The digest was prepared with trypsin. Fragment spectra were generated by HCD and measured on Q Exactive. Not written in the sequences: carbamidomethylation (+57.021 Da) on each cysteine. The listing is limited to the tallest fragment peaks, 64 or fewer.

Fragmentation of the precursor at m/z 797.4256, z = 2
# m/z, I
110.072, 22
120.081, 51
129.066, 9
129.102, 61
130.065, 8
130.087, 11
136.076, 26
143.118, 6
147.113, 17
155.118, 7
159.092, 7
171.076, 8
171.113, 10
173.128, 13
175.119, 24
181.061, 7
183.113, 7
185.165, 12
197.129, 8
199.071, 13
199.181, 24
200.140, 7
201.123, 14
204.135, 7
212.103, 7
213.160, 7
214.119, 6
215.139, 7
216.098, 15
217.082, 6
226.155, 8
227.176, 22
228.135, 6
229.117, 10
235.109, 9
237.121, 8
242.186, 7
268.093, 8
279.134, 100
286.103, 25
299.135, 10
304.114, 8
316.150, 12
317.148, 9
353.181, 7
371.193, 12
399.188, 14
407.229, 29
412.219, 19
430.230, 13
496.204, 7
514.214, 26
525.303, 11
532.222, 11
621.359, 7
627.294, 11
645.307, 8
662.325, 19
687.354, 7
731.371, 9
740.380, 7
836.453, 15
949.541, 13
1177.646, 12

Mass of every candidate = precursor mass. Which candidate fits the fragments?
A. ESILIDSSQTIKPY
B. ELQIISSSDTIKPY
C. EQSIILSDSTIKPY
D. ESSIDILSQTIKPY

D (ESSIDILSQTIKPY).

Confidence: confident
Peak identities: 279.134 [y2], 407.229 [y3], 136.076 [Y immonium], 514.214 [b5-H2O], 286.103 [b3-H2O], 836.453 [y7], 399.188 [b4-H2O], 199.071 [b2-H2O], 949.541 [y8], 430.230 [internal LSQT], 1177.646 [y10], 316.150 [internal SID], 627.294 [b6-H2O], 532.222 [b5], 299.135 [internal SQT-H2O], 317.148 [internal SQT], 304.114 [b3], 645.307 [b6], 740.380 [b7-H2O], 621.359 [y5], 217.082 [b2]